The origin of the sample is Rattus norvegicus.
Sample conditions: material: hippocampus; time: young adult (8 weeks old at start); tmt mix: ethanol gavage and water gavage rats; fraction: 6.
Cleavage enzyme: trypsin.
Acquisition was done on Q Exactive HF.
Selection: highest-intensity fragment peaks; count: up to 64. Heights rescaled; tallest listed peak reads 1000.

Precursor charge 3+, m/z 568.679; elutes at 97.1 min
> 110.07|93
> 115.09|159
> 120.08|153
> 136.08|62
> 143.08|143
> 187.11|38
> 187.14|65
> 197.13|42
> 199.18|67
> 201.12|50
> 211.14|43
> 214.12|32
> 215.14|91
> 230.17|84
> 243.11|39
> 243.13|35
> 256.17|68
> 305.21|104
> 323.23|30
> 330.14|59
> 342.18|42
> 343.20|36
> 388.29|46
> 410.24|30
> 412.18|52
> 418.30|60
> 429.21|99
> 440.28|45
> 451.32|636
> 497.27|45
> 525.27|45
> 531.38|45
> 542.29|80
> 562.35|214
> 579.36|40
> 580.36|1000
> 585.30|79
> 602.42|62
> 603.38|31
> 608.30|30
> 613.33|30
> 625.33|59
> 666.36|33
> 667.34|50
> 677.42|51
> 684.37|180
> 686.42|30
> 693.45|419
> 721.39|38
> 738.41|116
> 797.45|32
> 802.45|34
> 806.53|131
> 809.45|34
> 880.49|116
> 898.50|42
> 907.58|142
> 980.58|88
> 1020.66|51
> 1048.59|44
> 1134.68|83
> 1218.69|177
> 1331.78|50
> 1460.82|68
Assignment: AALSGANVLTLIEK(tmtpro)
Posterior probability: 99%
Modifications: a TMTpro tag on K14
Elemental formula: C70[13C]7H135N17[15N]2O23
Matched intensity: 65%
Cleavages seen: 10 of 13
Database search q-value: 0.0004
From protein: Prolow-density lipoprotein receptor-related protein 1 (Lrp1, G3V928)
Position in protein: 2362-2375
Order not fixed by the main ion series: G5-N7
What each peak is: 580.36: y2; 451.32: y1; 693.45: y3; 562.35: y2-H2O; 684.37: b8; 115.09: a2; 143.08: b2; 907.58: y5; 806.53: y4; 880.49: b10-H2O; 305.21: cleaved tag; 215.14: internal LT; 585.30: b7; 256.17: b3; 187.14: internal LT-CO; 330.14: internal SGAN; 1020.66: y6; 667.34: b8-NH3; 201.12: internal LS; 342.18: internal GANV; 197.13: internal LT-H2O; 898.50: b10; 243.11: internal GAN; 343.20: b4; 243.13: internal IE; 666.36: b8-H2O; 214.12: internal NV; 797.45: b9